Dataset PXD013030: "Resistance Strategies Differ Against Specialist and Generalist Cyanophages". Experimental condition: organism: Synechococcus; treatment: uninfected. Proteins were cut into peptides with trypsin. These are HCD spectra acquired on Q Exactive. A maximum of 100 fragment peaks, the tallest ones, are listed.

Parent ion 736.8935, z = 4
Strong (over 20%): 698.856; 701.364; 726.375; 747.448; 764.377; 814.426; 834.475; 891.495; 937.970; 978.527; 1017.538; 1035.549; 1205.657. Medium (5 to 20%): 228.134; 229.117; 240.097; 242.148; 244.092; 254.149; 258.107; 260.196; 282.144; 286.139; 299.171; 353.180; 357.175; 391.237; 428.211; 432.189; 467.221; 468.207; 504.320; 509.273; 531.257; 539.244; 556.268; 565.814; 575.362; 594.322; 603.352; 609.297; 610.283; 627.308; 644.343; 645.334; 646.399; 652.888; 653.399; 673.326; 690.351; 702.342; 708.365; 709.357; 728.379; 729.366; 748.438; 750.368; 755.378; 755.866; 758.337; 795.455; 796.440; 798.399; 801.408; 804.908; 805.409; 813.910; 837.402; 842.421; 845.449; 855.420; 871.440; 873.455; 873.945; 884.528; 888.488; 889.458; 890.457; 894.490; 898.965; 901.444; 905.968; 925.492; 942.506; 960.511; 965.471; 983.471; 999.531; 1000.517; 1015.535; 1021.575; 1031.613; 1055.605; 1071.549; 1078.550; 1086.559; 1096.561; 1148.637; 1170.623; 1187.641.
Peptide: QAVADAAVEQIKDGMVLGLGSGSTAALMIK
ID confidence: 0.99
Mods: none
Calculated mass: 2943.5409 Da
Intensity explained: 65%
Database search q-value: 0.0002
Stretches of unproven order: Q1-V3, A4-A6, K12-G14, I29-K30
Peak assignments:
| m/z | ion |
|---|---|
| 228.134 | GLG internal |
| 229.117 | VE internal |
| 240.097 | EQ-H2O internal |
| 242.148 | QI internal |
| 258.107 | EQ internal |
| 260.196 | y2 |
| 282.144 | b3-NH3 |
| 286.139 | VAD internal |
| 299.171 | b3 |
| 353.180 | b4-NH3 |
| 357.175 | VEQ internal |
| 391.237 | y3 |
| 428.211 | AVEQ internal |
| 432.189 | KDGM internal |
| 467.221 | b5-H2O |
| 468.207 | b5-NH3 |
| 504.320 | y4 |
| 509.273 | y11-H2O(2+) |
| 539.244 | b6-NH3 |
| 556.268 | b6 |
| 565.814 | y12-H2O(2+) |
| 575.362 | y5 |
| 594.322 | y13-H2O(2+) |
| 609.297 | b7-H2O |
| 610.283 | b7-NH3 |
| 627.308 | b7 |
| 646.399 | y6 |
| 698.856 | b14(2+) |
| 708.365 | b8-H2O |
| 709.357 | b8-NH3 |
| 726.375 | b8 |
| 747.448 | y7 |
| 755.378 | b15-H2O(2+) |
| 755.866 | b15-NH3(2+) |
| 764.377 | b15(2+) |
| 804.908 | b16-H2O(2+) |
| 805.409 | b16-H2O(2+) M+1 |
| 813.910 | b16(2+) |
| 834.475 | y8 |
| 837.402 | b9-H2O |
| 855.420 | b9 |
| 890.457 | b18-NH3(2+) |
| 891.495 | y9 |
| 898.965 | b18(2+) |
| 960.511 | y10-H2O |
| 965.471 | b10-H2O |
| 978.527 | y10 |
| 983.471 | b10 |
| 1017.538 | y11-H2O |
| 1035.549 | y11 |
| 1078.550 | b11-H2O |
| 1096.561 | b11 |
| 1148.637 | y12 |
| 1187.641 | y13-H2O |
| 1205.657 | y13 |